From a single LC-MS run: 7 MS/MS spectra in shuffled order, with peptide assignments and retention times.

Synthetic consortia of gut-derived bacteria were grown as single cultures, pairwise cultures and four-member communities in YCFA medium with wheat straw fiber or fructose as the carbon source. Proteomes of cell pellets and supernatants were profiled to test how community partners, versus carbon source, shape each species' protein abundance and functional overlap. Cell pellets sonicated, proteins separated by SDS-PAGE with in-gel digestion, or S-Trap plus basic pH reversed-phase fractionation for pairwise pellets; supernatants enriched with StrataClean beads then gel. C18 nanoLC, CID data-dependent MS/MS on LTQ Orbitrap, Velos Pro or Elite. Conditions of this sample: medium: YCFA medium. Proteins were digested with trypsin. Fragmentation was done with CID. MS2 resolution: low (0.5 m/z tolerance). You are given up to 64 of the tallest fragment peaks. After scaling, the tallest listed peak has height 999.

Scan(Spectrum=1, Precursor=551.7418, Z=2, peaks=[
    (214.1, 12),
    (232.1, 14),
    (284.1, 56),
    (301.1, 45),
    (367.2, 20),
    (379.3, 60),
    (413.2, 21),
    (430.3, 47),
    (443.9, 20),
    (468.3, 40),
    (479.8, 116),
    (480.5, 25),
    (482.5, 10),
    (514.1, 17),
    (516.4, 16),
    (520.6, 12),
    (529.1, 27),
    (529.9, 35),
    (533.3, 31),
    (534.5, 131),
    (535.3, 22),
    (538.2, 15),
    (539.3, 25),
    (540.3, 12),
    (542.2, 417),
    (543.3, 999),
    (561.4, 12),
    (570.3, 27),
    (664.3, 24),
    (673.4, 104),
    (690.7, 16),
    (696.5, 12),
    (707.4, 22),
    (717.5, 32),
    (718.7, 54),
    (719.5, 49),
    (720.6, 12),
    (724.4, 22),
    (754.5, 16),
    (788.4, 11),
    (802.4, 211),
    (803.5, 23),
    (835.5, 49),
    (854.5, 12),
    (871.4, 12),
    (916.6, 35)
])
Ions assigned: 232.1 -> y2 | 379.3 -> y3 | 542.2 -> y4 | 673.4 -> y5 | 802.4 -> y6 | 916.6 -> y7 | 301.1 -> b2 | 430.3 -> b3 | 724.4 -> b5 | 871.4 -> b6 | 284.1 -> b2-NH3 | 413.2 -> b3-NH3 | 707.4 -> b5-NH3 | 533.3 -> a4 | 803.5 -> y6+i
Proposed peptide: WNEMYFGR (prob. 0.99)
Elution time: 50.8 minutes

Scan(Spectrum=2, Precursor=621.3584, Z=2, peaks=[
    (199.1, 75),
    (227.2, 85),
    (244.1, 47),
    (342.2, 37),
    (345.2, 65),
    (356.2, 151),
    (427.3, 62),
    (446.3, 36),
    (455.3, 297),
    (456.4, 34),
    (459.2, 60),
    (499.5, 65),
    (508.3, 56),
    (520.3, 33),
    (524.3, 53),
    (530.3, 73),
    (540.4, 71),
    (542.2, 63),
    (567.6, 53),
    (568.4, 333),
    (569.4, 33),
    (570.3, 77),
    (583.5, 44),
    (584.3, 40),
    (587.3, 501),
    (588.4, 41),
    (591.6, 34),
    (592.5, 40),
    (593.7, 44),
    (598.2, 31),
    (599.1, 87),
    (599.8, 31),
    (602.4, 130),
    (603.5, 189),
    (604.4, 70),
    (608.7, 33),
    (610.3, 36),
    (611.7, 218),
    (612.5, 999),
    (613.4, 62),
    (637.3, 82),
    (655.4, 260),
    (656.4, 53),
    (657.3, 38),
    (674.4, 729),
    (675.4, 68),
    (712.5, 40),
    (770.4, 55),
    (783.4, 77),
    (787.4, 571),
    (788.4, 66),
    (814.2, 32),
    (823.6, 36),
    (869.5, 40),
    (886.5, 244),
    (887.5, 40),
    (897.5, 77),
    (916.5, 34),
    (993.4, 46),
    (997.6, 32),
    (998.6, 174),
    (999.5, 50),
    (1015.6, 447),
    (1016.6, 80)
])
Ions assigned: 244.1 -> y2 | 345.2 -> y3 | 459.2 -> y4 | 530.3 -> y5 | 587.3 -> y6 | 674.4 -> y7 | 787.4 -> y8 | 886.5 -> y9 | 1015.6 -> y10 | 508.3 -> y10(2+) | 227.2 -> b2 | 356.2 -> b3 | 455.3 -> b4 | 568.4 -> b5 | 655.4 -> b6 | 712.5 -> b7 | 783.4 -> b8 | 897.5 -> b9 | 998.6 -> b10 | 570.3 -> y6-NH3 | 770.4 -> y8-NH3 | 997.6 -> y10-H2O | 637.3 -> b6-H2O | 199.1 -> a2 | 427.3 -> a4 | 540.4 -> a5 | 612.5 -> precursor-H2O(2+) | 456.4 -> b4+i | 588.4 -> y6+i | 675.4 -> y7+i | 788.4 -> y8+i | 887.5 -> y9+i | 999.5 -> b10+i | 1016.6 -> y10+i
Proposed peptide: LIEVISGANTPK (prob. 0.99)
Elution time: 42.5 minutes

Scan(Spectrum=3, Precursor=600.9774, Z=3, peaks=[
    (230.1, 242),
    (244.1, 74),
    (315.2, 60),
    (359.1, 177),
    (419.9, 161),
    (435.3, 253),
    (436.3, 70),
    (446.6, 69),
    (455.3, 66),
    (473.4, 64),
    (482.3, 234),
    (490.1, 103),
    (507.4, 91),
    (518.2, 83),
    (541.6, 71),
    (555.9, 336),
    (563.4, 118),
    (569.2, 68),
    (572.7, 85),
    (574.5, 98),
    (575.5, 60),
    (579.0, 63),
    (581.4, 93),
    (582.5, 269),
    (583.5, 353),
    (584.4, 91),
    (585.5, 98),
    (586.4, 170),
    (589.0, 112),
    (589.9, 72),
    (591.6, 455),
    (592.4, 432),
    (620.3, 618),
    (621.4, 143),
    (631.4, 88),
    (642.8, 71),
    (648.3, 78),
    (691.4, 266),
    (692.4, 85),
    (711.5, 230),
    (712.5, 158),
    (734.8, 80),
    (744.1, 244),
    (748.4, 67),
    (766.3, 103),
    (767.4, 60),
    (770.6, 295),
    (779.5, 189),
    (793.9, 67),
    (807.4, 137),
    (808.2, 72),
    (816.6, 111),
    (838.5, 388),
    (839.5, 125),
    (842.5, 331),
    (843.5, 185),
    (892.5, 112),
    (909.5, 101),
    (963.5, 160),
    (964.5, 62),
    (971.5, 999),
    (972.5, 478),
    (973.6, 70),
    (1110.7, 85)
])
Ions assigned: 244.1 -> y2 | 315.2 -> y3 | 563.4 -> y5 | 620.3 -> y6 | 691.4 -> y7 | 838.5 -> y8 | 419.9 -> y8(2+) | 909.5 -> y9 | 455.3 -> y9(2+) | 793.9 -> y15(2+) | 892.5 -> b8 | 963.5 -> b9 | 482.3 -> b9(2+) | 555.9 -> b10(2+) | 591.6 -> b11(2+) | 744.1 -> b14(2+) | 473.4 -> b9-H2O(2+) | 582.5 -> b11-H2O(2+) | 770.6 -> b15-H2O(2+) | 779.5 -> b7 or b15(2+) | 621.4 -> y6+i | 692.4 -> y7+i | 839.5 -> y8+i | 964.5 -> b9+i
Proposed peptide: LTEYTGNIAFAGFTAPK (prob. 0.99)
Elution time: 64.0 minutes

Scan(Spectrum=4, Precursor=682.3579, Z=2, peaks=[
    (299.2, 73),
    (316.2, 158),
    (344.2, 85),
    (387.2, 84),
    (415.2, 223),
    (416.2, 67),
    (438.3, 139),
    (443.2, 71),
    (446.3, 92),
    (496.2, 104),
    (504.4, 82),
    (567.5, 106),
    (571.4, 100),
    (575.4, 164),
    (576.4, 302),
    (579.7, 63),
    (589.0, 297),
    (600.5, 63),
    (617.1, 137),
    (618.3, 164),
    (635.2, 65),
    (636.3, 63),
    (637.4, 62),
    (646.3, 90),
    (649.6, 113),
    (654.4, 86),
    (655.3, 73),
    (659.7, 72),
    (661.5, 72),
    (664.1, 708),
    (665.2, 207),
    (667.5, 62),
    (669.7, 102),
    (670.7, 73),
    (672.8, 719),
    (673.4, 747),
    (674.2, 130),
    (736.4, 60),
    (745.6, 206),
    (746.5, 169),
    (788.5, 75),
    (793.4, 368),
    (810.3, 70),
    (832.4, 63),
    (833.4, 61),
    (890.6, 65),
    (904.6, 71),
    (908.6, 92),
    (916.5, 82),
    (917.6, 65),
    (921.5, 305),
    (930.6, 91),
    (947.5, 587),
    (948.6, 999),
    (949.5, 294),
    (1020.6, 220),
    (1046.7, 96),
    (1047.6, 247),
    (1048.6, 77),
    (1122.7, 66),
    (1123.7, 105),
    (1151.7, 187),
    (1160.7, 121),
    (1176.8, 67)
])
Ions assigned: 504.4 -> y5 | 736.4 -> y7 | 793.4 -> y8 | 921.5 -> y9 | 1020.6 -> y10 | 1151.7 -> y11 | 576.4 -> y11(2+) | 344.2 -> b3 | 443.2 -> b4 | 571.4 -> b5 | 947.5 -> b9 | 1160.7 -> b11 | 567.5 -> y11-H2O(2+) | 316.2 -> a3 | 600.5 -> a6 | 673.4 -> precursor-H2O(2+)
Proposed peptide: VIMVQGTMSNVGK (prob. 0.99)
Elution time: 39.0 minutes

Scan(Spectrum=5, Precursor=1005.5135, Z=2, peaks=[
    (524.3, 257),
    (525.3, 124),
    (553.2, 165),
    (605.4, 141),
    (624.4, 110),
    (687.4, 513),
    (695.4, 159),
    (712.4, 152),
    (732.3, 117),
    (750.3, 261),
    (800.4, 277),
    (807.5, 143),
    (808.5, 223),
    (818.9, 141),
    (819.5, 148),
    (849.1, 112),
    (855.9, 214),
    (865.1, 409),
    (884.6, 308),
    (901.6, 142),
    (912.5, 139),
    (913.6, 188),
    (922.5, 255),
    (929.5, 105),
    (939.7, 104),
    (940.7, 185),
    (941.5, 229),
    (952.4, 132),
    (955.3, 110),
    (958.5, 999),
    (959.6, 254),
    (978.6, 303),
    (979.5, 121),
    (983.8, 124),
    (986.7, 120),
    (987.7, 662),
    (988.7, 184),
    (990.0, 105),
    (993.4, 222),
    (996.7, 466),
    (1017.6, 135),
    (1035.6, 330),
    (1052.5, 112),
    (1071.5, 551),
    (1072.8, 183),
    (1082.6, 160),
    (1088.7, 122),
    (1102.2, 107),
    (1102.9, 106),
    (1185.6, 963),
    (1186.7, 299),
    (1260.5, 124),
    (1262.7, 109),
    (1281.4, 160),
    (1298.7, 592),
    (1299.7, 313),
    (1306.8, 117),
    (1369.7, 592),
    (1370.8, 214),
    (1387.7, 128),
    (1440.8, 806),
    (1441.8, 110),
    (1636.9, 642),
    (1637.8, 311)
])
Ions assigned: 524.3 -> y4 | 687.4 -> y5 | 800.4 -> y6 | 901.6 -> y7 | 958.5 -> y8 | 1071.5 -> y9 | 1185.6 -> y10 | 1298.7 -> y11 | 1369.7 -> y12 | 1440.8 -> y13 | 1636.9 -> y15 | 818.9 -> y15(2+) | 884.6 -> y16(2+) | 712.4 -> b7 | 1052.5 -> b10 | 553.2 -> b5-NH3 | 624.4 -> b6-NH3 | 695.4 -> b7-NH3 | 807.5 -> b8-H2O | 808.5 -> b8-NH3 | 922.5 -> b9-NH3 | 1035.6 -> b10-NH3 | 1306.8 -> b13-NH3 | 941.5 -> y17(2+) or y8-NH3 | 996.7 -> precursor-H2O(2+) | 959.6 -> y8+i | 1186.7 -> y10+i | 1299.7 -> y11+i | 1370.8 -> y12+i | 1441.8 -> y13+i | 1637.8 -> y15+i
Proposed peptide: QNMPVAALNLGTLYYEGR (prob. 0.99)
Elution time: 72.8 minutes

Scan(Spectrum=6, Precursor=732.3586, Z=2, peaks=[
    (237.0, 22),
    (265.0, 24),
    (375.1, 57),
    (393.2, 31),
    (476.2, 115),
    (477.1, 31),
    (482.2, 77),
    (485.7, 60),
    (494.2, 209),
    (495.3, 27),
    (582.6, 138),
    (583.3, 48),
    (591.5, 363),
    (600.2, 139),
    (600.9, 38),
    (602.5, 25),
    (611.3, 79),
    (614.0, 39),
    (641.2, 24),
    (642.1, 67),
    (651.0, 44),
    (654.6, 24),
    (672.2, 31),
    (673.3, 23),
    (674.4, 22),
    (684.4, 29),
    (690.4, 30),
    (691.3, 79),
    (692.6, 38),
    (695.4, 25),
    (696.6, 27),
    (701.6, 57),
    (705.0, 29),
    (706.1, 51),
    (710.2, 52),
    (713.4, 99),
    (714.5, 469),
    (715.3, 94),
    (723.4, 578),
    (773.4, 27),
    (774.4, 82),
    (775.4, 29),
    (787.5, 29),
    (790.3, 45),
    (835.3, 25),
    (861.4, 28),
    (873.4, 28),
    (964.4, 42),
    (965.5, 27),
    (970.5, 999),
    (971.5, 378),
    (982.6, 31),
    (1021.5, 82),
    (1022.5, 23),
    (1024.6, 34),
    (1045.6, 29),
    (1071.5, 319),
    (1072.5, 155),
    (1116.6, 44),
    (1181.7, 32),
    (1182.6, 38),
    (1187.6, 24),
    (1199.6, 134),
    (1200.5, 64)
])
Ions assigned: 482.2 -> y4 | 611.3 -> y5 | 774.4 -> y6 | 873.4 -> y7 | 970.5 -> y8 | 1071.5 -> y9 | 1199.6 -> y10 | 600.2 -> y10(2+) | 265.0 -> b2 | 393.2 -> b3 | 494.2 -> b4 | 690.4 -> b6 | 982.6 -> b8 | 1182.6 -> y10-NH3 | 375.1 -> b3-H2O | 476.2 -> b4-H2O | 672.2 -> b6-H2O | 835.3 -> b7-H2O | 964.4 -> b8-H2O | 237.0 -> a2 | 591.5 -> y10-H2O(2+) or b5 | 723.4 -> precursor-H2O(2+) | 495.3 -> b4+i | 775.4 -> y6+i | 971.5 -> y8+i | 1072.5 -> y9+i | 1200.5 -> y10+i
Proposed peptide: YTQTPVYEFTSK (prob. 0.99)
Elution time: 43.3 minutes

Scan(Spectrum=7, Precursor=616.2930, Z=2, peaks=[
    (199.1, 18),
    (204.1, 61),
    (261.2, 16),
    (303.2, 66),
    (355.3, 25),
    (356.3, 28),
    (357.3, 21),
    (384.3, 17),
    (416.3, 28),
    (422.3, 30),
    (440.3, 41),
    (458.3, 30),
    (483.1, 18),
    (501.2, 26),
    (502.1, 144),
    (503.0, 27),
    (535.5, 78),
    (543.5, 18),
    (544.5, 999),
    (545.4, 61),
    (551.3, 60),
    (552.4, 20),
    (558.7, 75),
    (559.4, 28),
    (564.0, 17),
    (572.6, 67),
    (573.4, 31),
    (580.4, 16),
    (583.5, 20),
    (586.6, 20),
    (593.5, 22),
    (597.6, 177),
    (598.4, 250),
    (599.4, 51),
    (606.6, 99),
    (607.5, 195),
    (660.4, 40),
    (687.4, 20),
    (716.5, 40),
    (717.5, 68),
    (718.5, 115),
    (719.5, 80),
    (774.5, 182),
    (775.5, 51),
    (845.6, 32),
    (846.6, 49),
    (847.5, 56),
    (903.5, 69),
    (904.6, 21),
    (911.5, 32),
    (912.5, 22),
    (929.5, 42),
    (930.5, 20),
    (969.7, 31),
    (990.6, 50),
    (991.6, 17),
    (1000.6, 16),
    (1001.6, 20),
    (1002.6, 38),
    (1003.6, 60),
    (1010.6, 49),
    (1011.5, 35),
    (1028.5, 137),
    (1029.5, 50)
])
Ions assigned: 204.1 -> y2 | 303.2 -> y3 | 416.3 -> y4 | 545.4 -> y5 | 660.4 -> y6 | 774.5 -> y7 | 903.5 -> y8 | 990.6 -> y9 | 544.5 -> y10(2+) | 458.3 -> b5 | 687.4 -> b7 | 929.5 -> b9 | 1028.5 -> b10 | 440.3 -> b5-H2O | 911.5 -> b9-H2O | 1010.6 -> b10-H2O | 607.5 -> precursor-H2O(2+) | 775.5 -> y7+i | 904.6 -> y8+i | 930.5 -> b9+i | 991.6 -> y9+i | 1029.5 -> b10+i
Proposed peptide: SGPSENDEIVGK (prob. 0.99)
Elution time: 24.1 minutes